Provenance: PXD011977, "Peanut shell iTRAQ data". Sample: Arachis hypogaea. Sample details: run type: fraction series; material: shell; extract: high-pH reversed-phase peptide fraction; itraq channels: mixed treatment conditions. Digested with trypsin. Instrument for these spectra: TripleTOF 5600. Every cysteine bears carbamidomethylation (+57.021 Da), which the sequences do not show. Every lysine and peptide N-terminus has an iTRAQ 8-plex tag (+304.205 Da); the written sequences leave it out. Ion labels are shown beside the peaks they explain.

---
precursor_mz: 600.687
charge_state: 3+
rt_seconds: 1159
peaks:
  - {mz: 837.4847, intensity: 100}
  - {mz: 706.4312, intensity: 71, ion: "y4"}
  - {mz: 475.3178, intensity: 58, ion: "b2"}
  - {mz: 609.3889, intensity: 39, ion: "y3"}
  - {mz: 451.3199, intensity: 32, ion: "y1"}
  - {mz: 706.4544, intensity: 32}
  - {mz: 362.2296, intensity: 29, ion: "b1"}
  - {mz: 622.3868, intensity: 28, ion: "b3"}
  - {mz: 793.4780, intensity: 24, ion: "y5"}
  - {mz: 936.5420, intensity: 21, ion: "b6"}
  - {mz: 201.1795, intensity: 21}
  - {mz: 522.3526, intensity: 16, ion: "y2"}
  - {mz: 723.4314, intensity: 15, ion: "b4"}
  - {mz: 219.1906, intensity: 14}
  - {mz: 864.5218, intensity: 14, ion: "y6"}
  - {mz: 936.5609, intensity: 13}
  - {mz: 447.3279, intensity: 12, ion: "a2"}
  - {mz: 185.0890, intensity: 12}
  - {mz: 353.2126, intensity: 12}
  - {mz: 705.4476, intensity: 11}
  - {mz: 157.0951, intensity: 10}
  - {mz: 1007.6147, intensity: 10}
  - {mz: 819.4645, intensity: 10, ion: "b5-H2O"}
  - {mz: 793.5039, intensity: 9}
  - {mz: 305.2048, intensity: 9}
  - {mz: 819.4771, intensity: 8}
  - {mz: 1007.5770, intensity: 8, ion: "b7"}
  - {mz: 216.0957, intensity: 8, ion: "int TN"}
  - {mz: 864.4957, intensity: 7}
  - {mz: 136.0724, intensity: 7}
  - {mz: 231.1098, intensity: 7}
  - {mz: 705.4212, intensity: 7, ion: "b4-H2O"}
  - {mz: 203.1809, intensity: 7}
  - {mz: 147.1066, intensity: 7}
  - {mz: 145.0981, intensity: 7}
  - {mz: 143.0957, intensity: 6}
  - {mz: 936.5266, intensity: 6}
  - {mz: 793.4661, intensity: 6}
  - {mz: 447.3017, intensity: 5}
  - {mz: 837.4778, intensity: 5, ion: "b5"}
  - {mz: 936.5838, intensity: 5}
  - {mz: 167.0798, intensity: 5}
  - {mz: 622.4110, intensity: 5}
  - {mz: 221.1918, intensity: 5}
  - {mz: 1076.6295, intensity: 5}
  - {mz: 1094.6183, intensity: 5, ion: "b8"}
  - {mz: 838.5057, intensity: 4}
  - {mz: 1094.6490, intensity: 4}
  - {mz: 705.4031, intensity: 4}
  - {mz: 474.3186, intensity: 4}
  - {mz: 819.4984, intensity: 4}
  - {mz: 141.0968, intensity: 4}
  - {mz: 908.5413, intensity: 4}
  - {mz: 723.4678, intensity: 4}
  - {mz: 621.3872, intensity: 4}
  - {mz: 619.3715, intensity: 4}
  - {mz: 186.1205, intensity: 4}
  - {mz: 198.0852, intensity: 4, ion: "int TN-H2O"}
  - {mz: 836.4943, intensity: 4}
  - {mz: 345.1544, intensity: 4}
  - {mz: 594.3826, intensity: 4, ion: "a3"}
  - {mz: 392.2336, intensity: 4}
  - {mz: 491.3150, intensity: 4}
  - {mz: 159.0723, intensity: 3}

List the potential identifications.
GIFTNVASPSAK
How sure: firm, 99%